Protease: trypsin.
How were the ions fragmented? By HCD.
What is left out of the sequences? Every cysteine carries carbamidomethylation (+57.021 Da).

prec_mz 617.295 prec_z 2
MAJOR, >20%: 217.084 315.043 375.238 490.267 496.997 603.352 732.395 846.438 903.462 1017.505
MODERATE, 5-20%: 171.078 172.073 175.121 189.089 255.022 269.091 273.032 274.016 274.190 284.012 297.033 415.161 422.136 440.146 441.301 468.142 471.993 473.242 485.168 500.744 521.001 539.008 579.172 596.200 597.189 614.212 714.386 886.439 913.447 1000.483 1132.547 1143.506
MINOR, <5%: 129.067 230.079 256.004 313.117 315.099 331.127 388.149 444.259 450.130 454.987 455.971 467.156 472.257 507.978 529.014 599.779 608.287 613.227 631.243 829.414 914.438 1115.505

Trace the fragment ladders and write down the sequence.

The precursor ion (m/z 617.295, charge 2+) has a neutral mass of 1232.575 Da.

Starting from water plus a proton (19.018), the y series reads from the C-terminus:
y1 175.121: +156.103 = R
y2 274.190: +99.069 = V
y3 375.238: +101.048 = T
y4 490.267: +115.029 = maybe D
y5 603.352: +113.085 = L/I
y6 732.395: +129.043 = E
y7 846.438: +114.043 = N
y8 903.462: +57.024 = G
y9 1017.505: +114.043 = N
MH+ minus the last y ion: 216.08 = a gap consistent with D + T, or E + S

Beginning at a proton (1.007), read the b ions from the N-terminus:
b2 217.084: +216.077 = a gap consistent with D + T, or E + S
b3 331.127: +114.043 = N
b4 388.149: +57.022 = G
b6 631.243: +243.094 = a gap consistent with D + Q, or E + N, or G + W

What the steps support is [216.077 Da]NGNEL[115.029 Da]TVR; they leave the rest open. L stands for leucine or isoleucine, which have the same mass.

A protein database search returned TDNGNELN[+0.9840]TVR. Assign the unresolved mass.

TD accounts for the 216.077 gap (calc. 216.075).
N[+0.9840] accounts for the 115.029 gap (calc. 115.027).
Peptide mass: 1232.563 Da (calculated).

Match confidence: 99%
Peak assignments:
175.121,y1 +R
274.190,y2 +V
375.238,y3 +T
490.267,y4 +N[+0.9840]
603.352,y5 +L
732.395,y6 +E
846.438,y7 +N
903.462,y8 +G
1017.505,y9 +N
217.084,b2 +TD
331.127,b3 +N
388.149,b4 +G
631.243,b6 +NE
472.257,y4-H2O
473.242,y4-NH3
714.386,y6-H2O
829.414,y7-NH3
886.439,y8-NH3
1000.483,y9-NH3
500.744,y9-NH3++
1115.505,y10-NH3
313.117,b3-H2O
485.168,b5-NH3
613.227,b6-H2O
614.212,b6-NH3
189.089,a2
608.287,precursor-H2O++
172.073,NG internal
230.079,DN internal
415.161,NGNE internal